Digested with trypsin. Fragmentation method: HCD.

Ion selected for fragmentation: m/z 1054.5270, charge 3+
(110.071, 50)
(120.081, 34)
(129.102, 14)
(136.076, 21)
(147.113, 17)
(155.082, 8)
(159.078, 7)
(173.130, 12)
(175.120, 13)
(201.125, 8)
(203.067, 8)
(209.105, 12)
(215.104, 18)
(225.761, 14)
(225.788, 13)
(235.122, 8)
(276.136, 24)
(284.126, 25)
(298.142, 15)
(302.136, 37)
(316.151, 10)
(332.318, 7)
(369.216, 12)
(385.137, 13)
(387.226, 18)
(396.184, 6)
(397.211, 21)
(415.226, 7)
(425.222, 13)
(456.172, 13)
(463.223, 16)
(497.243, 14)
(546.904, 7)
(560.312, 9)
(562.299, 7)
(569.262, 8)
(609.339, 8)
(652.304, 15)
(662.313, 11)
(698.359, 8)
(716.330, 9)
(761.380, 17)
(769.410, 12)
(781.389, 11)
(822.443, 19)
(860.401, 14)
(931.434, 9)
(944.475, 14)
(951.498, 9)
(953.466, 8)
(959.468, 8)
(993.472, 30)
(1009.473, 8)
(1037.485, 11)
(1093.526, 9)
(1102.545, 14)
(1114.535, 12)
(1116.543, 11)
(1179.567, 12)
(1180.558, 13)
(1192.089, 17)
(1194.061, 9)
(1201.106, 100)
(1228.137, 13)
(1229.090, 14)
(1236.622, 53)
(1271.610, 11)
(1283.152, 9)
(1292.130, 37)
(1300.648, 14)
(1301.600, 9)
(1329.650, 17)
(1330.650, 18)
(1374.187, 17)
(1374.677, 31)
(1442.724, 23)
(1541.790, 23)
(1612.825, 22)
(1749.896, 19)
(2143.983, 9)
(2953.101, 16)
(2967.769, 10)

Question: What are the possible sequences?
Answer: VDSLFQAPTGTGTHHAVLQSYEYVSQGLR
Confidence: near certain, 99%
Other possibilities: none

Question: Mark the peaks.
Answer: 110.071 imm(H), 120.081 imm(F), 136.076 imm(Y), 159.078 internal TG, 173.130 internal SL-CO, 175.120 y1, 201.125 internal SL, 203.067 internal DS, 209.105 internal HA, 215.104 b2, 276.136 internal FQ, 284.126 b3-H2O, 298.142 internal DSL-H2O, 302.136 b3, 316.151 internal DSL, 387.226 a4, 397.211 b4-H2O, 415.226 b4, 463.223 internal DSLF, 560.312 y5, 761.380 b7, 822.443 y7, 951.498 y8, 959.468 b9, 1093.526 y20-NH3 2+, 1114.535 y9, 1192.089 y22-H2O 2+, 1201.106 y22 2+, 1236.622 y23 2+, 1292.130 y24-NH3 2+, 1300.648 y24 2+, 1329.650 y11, 1330.650 y11 iso1, 1374.187 y25 2+, 1442.724 y12, 1541.790 y13, 1612.825 y14, 1749.896 y15

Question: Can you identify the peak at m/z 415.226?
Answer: m/z: 415.226 | Ion: b4 | Description: the first 4 residues (VDSL), charge 1+

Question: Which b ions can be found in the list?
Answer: b2, b3, b4, b7 and b9.

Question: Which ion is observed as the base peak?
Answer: Ion: y22 2+. m/z: 1201.106. Corresponds to the last 22 residues (PTGTGTHHAVLQSYEYVSQGLR), charge 2+.